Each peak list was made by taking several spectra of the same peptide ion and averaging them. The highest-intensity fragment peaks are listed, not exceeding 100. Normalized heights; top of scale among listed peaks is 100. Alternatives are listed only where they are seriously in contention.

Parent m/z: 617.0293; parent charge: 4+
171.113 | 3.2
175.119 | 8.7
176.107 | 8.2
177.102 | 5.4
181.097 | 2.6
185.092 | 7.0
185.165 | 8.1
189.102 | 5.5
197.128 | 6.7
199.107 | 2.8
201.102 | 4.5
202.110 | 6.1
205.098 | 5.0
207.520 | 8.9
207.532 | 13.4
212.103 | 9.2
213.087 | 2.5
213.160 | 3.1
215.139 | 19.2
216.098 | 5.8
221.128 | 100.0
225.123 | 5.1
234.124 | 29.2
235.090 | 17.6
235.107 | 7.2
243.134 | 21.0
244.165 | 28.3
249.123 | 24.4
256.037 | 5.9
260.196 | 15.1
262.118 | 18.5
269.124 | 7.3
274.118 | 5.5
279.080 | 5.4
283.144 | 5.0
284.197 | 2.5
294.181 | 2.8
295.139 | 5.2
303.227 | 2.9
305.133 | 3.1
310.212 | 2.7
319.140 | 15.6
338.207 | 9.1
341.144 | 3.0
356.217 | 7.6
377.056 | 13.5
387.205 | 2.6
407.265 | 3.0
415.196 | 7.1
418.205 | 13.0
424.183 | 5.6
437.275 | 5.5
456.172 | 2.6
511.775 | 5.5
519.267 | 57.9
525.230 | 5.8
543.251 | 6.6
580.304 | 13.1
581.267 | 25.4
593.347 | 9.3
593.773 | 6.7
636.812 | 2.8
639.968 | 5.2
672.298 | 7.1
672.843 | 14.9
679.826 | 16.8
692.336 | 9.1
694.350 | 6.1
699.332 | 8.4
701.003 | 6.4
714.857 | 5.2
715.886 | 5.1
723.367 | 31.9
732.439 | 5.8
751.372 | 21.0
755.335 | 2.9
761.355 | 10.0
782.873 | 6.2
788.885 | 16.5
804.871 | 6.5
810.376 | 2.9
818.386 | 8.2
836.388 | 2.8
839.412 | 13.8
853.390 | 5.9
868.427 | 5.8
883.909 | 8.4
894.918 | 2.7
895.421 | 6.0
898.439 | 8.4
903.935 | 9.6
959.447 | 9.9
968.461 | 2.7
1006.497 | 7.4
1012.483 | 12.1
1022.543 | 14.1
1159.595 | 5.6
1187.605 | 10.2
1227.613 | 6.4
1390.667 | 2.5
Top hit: TFTT[+79.9663]QETMTNAHSARDWFLK [55%]; else TFT[+79.9663]TQETMTNAHSARDWFLK [40%]
The doubt is over which residue is modified.
Protein match: Glucose-6-phosphate isomerase (pgi, P0A6T1)
Protein positions: 209-228
Fragment assignments, assuming the first: 221.13: a2; 249.12: b2; 260.20: y2; 387.21: y9³⁺; 407.27: y3; 511.78: y8²⁺; 580.30: y9²⁺; 593.35: y4; 672.84: y11²⁺; 714.86: y12-NH3²⁺; 723.37: y12²⁺; 788.89: y13²⁺; 839.41: y14²⁺; 895.42: y15-NH3²⁺; 903.94: y15²⁺; 959.45: y16-NH3²⁺; 1022.54: y8; 1159.60: y9

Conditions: The biological source of the sample is Escherichia coli. Note that fragmentation was by HCD.